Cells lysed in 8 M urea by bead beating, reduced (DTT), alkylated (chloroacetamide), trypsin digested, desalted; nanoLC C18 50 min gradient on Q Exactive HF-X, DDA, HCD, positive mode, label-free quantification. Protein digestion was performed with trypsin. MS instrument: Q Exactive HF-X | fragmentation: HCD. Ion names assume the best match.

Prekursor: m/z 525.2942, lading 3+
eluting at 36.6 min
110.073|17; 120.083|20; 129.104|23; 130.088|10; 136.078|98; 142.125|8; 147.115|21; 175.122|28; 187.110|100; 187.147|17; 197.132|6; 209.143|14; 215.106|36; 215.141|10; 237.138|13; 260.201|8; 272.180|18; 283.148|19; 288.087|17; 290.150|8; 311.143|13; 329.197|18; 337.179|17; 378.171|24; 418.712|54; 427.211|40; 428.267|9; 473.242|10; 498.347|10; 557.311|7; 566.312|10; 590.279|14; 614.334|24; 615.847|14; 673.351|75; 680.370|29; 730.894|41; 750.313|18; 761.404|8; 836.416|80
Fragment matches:
y1 +K	147.115
y2 +L	260.201
y10^2	566.312
y11^2 +V	615.847
y12^2 +E	680.370
y13^2 +T	730.894
b2 +IT	215.141
y1-H2O	129.104
y1-NH3	130.088
y10-H2O^2	557.311
b2-H2O	197.132
a2	187.147
Putative IDs:
#1 ITEVTAERGEEVLK, 90%
Modifications: none | Precursor error: +15.8 ppm | Order not fixed by the main ion series: T5-V12
Looks chimeric with: DVYFVHDR (2+), giving y1 175.122, b2 215.106, y2 290.150, b3 378.171, y3 427.211, y5 673.351, y6 836.416